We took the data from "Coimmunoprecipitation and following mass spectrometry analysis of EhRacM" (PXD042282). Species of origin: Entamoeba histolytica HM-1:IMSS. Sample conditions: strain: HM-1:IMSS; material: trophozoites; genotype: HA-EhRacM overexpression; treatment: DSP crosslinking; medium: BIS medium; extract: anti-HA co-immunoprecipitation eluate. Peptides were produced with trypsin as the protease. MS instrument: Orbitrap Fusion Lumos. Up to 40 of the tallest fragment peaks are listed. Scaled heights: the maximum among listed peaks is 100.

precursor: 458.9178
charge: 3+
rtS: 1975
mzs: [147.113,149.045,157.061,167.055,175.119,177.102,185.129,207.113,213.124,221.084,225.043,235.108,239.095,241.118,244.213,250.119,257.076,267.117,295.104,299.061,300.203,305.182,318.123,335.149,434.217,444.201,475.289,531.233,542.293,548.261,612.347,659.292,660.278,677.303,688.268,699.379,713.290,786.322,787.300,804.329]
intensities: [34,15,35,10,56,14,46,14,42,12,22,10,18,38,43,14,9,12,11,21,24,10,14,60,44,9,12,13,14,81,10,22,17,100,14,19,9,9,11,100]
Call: KYAAEISHAVSAK
Confidence in the match: fairly confident, 90%
Calculated mass: 1373.7303 Da
Cleavages seen: 6 of 12
Measured neutral mass: 1373.732 Da
Annotated peaks: y1+ = 147.113, y3+ = 305.182, y5+ = 475.289, y11++ = 542.293, y6+ = 612.347, y7+ = 699.379